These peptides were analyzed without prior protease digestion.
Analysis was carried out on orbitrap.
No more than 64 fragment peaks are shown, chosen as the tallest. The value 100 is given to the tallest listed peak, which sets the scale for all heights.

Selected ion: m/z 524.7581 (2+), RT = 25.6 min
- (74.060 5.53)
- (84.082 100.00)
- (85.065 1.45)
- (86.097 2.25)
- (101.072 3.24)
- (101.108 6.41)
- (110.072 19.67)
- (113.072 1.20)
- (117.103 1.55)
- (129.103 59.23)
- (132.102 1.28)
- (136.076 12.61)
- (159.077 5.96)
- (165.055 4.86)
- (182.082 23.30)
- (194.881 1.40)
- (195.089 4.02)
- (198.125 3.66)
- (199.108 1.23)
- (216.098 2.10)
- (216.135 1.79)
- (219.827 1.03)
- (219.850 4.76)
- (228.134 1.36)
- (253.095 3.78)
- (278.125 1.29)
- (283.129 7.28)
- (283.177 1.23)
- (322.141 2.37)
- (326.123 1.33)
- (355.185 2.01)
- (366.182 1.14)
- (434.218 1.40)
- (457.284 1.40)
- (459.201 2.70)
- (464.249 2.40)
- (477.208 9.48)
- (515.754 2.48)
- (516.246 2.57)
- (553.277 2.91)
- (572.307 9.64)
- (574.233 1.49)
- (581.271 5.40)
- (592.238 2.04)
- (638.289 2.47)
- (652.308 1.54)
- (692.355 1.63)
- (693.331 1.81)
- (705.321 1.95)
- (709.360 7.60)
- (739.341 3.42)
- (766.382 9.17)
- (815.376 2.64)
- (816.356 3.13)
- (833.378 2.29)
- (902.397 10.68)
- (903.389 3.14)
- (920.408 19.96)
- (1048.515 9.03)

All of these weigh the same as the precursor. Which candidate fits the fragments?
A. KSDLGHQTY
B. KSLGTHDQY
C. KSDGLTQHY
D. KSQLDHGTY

D, namely KSQLDHGTY. Matched b and y ions stand at 7 for A, 5 for B, 5 for C and 14 for D.

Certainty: firm, 99%
Peaks accounted for: y1 (182.082), y2 (283.129), y4 (477.208), y5 (592.238), y6 (705.321), y7 (833.378), y8 (920.408), b2 (216.135), b4 (457.284), b5 (572.307), b6 (709.360), b6^2 (355.185), b7 (766.382), b8^2 (434.218), y3-H2O (322.141), y4-H2O (459.201), y5-H2O (574.233), y7-H2O (815.376), y7-NH3 (816.356), y8-H2O (902.397), y8-NH3 (903.389), b2-H2O (198.125), b2-NH3 (199.108), a1 (101.108), parent-H2O^2 (515.754), parent-NH3^2 (516.246), internal GT (159.077), internal HG (195.089), internal SQ (216.098), internal DH (253.095), imm T (74.060), imm K-NH3 (84.082), imm L/I (86.097), imm Q (101.072), imm H (110.072), imm Y (136.076)